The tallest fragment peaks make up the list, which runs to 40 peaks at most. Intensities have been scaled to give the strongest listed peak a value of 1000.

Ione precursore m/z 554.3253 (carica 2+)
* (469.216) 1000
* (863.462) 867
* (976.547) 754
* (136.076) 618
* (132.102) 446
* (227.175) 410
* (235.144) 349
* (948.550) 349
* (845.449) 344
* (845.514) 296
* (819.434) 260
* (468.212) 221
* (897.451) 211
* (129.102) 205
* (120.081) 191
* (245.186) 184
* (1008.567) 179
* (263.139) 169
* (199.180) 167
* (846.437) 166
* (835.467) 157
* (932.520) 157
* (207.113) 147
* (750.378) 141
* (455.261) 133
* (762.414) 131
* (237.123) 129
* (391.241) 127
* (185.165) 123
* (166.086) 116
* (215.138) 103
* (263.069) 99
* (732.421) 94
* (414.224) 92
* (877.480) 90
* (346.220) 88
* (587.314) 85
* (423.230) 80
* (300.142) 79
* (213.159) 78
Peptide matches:
1. VYLRETTLI (high, 99%)
Monoisotopic mass: 1106.6336 Da
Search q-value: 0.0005
Organism: Homo sapiens
Measured neutral mass: 1106.636 Da
Marked peaks: 132.102 is y1, 245.186 is y2, 732.421 is y6, 845.514 is y7, 1008.567 is y8, 263.139 is b2, 762.414 is b6, 863.462 is b7, 976.547 is b8, 227.175 is y2-H2O, 845.449 is b7-H2O, 846.437 is b7-NH3, 423.230 is b7-H2O^2+, 235.144 is a2, 835.467 is a7, 948.550 is a8, 215.138 is internal-TL, 136.076 is imm(Y)

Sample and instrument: Source species: Homo sapiens. Sample details: extract: HLA-I bound peptides (immunoprecipitation). The samples were not digested with a protease. These are HCD spectra acquired on Orbitrap Fusion Lumos.